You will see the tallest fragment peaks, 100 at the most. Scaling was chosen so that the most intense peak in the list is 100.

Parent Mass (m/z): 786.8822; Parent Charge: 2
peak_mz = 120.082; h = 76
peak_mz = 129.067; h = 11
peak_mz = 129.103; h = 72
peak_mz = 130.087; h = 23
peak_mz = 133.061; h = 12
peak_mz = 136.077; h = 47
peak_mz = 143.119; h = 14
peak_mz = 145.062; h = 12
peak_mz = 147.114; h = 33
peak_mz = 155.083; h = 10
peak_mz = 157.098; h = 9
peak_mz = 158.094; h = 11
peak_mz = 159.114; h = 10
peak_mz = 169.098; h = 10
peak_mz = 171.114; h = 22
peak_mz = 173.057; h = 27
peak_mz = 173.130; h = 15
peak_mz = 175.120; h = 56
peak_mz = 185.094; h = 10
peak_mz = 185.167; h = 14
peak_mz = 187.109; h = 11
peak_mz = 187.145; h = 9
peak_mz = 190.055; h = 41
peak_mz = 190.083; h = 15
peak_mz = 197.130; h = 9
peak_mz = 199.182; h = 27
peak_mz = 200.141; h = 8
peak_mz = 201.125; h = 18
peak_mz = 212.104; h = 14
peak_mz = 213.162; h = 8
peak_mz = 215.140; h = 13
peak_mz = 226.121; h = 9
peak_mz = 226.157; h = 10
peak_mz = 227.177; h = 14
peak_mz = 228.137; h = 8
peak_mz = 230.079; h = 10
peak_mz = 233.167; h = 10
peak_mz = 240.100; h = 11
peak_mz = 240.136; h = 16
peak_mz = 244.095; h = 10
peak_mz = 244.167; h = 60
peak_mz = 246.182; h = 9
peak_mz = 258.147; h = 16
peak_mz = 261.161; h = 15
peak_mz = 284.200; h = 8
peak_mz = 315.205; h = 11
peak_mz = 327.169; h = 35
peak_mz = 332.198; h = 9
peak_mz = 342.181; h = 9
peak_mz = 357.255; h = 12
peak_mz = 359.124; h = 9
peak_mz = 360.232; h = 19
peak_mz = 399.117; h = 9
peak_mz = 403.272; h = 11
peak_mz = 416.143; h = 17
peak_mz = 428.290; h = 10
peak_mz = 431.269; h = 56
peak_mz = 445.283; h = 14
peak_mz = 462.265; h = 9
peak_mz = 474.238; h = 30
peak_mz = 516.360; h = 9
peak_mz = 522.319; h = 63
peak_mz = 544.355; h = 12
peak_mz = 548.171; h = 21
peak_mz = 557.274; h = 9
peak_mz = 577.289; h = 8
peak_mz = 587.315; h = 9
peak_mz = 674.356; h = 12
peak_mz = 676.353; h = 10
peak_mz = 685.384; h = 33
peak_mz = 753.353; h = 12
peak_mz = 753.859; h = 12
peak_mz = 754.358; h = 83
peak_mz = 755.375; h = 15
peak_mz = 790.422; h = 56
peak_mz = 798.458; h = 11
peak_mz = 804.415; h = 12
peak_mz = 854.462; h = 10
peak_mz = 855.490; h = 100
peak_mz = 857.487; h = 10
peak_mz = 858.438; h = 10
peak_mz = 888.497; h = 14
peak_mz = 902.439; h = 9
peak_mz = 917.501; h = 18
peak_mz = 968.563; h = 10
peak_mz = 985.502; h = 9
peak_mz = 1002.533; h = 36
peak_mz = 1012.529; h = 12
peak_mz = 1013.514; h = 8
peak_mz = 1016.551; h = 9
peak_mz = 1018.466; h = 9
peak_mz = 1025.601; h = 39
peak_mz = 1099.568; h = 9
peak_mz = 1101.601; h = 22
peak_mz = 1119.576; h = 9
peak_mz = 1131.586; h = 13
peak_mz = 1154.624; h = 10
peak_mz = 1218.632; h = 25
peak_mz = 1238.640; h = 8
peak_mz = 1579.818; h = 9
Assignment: (+42.01)-M(+15.99)DNEGIGLYPLHR
Certainty: very strong
Modified residues: acetylation on the N-terminus and oxidation on M1 | Error: +6.1 ppm | Matched intensity: 25% | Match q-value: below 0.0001 | Neutral mass: 1571.750 Da
Peak annotations: [(175.120, "y1"), (522.319, "y4"), (685.384, "y5"), (798.458, "y6"), (855.490, "y7"), (968.563, "y8"), (1025.601, "y9"), (190.055, "b1"), (548.171, "b4"), (158.094, "y1-NH3"), (228.137, "internal-GIG"), (284.200, "internal-IGL"), (359.124, "internal-DNE"), (416.143, "internal-DNEG"), (136.077, "Y immonium")]

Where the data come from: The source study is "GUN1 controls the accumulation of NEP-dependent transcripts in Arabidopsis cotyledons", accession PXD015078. The sample was taken from Arabidopsis thaliana. The sample: strain: Col-0; genotype: wild type; material: seedlings (cotyledons); treatment: lincomycin; time: 6 days after sowing; extract: soluble protein fraction. Protease: trypsin. For these measurements the instrument was Q Exactive.